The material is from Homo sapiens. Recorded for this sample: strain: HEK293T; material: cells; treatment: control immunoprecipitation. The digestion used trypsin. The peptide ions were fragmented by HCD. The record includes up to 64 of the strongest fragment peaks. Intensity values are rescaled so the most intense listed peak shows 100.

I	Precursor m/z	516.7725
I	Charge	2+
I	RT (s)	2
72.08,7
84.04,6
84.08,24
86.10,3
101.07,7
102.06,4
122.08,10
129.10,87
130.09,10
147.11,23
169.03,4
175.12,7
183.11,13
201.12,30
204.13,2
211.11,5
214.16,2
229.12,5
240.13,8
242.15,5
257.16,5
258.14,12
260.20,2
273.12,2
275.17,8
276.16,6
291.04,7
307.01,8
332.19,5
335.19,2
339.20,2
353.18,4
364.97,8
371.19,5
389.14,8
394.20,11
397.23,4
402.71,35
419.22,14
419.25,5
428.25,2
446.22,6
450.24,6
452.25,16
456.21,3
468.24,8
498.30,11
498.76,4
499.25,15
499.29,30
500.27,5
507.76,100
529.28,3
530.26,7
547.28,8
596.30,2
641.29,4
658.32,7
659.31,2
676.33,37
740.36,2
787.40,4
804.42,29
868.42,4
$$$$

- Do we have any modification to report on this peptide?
  The answer is no.

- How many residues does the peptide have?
  Length: 9 residues.

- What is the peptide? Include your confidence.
  #1 EVKEQSGQK, 0.99

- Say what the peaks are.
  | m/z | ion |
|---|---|
| 507.76 | precursor-H2O^2 |
| 129.10 | y1-H2O |
| 676.33 | y6 |
| 402.71 | y7^2 |
| 201.12 | a2 |
| 804.42 | y7 |
| 84.08 | K-NH3 immonium |
| 147.11 | y1 |
| 452.25 | y8^2 |
| 419.22 | y4 |
| 258.14 | y2-NH3 |
| 394.20 | y7-NH3^2 |
| 130.09 | y1-NH3 |
| 547.28 | y5 |
| 468.24 | b4-H2O |
| 275.17 | y2 |
| 72.08 | V immonium |
| 101.07 | Q immonium |
| 658.32 | y6-H2O |
| 530.26 | y5-NH3 |
| 84.04 | E-H2O immonium |
| 332.19 | y3 |
| 257.16 | y2-H2O |
| 229.12 | b2 |
| 211.11 | b2-H2O |
| 102.06 | a1 |
| 868.42 | b8-H2O |
| 787.40 | y7-NH3 |
| 529.28 | y5-H2O |
| 339.20 | b3-H2O |
| 596.30 | b5-H2O |
| 740.36 | b7-H2O |
| 273.12 | int(QSG) |

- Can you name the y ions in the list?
  y1, y2, y3, y4, y5, y6, y7 and y8.

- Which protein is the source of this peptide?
  Treacle protein (TCOF1, Q13428), residues 29 to 37.